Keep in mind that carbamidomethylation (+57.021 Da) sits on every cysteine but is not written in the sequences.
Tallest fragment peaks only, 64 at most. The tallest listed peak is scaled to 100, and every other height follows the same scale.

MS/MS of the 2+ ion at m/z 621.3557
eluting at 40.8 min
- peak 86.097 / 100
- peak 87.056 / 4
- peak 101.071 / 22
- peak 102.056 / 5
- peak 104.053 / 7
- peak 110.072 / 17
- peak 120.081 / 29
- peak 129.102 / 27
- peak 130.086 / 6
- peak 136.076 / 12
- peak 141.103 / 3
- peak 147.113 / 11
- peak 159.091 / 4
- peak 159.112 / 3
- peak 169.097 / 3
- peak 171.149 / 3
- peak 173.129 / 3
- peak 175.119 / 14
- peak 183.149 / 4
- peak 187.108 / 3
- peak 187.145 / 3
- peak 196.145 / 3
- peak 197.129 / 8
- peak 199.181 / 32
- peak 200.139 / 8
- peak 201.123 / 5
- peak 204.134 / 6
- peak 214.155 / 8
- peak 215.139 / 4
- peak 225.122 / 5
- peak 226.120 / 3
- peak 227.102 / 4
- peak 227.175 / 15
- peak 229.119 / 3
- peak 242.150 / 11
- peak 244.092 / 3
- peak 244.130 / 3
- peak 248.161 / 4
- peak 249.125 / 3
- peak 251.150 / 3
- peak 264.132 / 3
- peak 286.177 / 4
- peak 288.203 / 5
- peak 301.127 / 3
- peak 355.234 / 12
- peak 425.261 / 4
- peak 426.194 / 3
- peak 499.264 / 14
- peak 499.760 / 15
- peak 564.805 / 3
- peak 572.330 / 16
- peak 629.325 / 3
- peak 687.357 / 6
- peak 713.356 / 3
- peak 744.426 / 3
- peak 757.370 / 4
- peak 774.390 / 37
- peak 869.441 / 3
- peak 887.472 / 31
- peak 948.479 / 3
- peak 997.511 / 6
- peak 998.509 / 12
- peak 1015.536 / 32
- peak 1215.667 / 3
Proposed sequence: IIQISDFHLR
Certainty: 0.99
Alternatives: nothing close
Modifications: none | Mass error: +3.3 ppm | Explained intensity: 70% | Backbone bonds with an ion: 8 of 9 | Precursor neutral mass: 1240.697 Da
Interpreted peaks: immonium L/I 86.10, immonium Q 101.07, immonium H 110.07, immonium F 120.08, internal IS-CO 173.13, y1 175.12, a2 199.18, internal IS 201.12, internal IQ-CO 214.16, b2 227.18, internal IQ 242.15, internal HL 251.15, y2 288.20, b3 355.23, y3 425.26, y8-H2O++ 499.26, y8-NH3++ 499.76, y4 572.33, y5 687.36, y6-NH3 757.37, y6 774.39, y7 887.47, y8-NH3 998.51, y8 1015.54

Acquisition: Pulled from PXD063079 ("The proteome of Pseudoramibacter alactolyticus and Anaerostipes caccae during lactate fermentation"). The study's record names Anaerostipes caccae and Pseudoramibacter alactolyticus. Experimental condition: material: cells; time: mid-exponential phase. The proteins were cleaved with trypsin. Instrument: Q Exactive, HCD.